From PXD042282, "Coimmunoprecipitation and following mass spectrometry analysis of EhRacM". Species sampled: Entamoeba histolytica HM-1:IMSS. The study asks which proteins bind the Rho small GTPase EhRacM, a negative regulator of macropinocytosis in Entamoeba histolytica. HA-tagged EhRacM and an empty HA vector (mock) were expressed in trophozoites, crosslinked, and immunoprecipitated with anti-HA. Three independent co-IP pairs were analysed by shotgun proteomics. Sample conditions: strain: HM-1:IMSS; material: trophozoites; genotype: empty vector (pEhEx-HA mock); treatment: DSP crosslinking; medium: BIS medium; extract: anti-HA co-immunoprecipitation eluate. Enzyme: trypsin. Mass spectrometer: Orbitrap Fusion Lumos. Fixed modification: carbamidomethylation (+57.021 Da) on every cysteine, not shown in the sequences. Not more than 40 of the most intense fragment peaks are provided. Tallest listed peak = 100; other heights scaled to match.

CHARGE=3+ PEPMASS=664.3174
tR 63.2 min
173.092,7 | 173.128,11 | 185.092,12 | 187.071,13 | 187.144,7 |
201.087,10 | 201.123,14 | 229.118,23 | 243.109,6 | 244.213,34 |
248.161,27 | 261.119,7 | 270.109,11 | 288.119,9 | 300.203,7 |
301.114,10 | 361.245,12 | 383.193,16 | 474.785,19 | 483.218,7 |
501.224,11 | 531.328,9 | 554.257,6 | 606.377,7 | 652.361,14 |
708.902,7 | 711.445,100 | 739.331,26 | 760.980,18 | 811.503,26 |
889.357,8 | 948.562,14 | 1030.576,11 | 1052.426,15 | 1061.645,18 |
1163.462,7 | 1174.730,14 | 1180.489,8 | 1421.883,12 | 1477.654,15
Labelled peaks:
m/z 501.224: y4
m/z 889.357: y7
m/z 1052.426: y8
m/z 1180.489: y9
m/z 1477.654: y12
m/z 739.331: y12²⁺
m/z 229.118: b2
m/z 1163.462: y9-NH3
m/z 383.193: b4-H2O
m/z 201.123: a2
m/z 270.109: internal-DAT-H2O
m/z 288.119: internal-DAT
Candidate: IDATIPSIQYCLDHGCK (strong, 90%)
PTMs: only the fixed ones | Calculated monoisotopic mass: 1989.9288 Da | Explained intensity: 27% | Backbone bonds with an ion: 6 of 16 | Taxon: Entamoeba histolytica | Observed mass: 1989.930 Da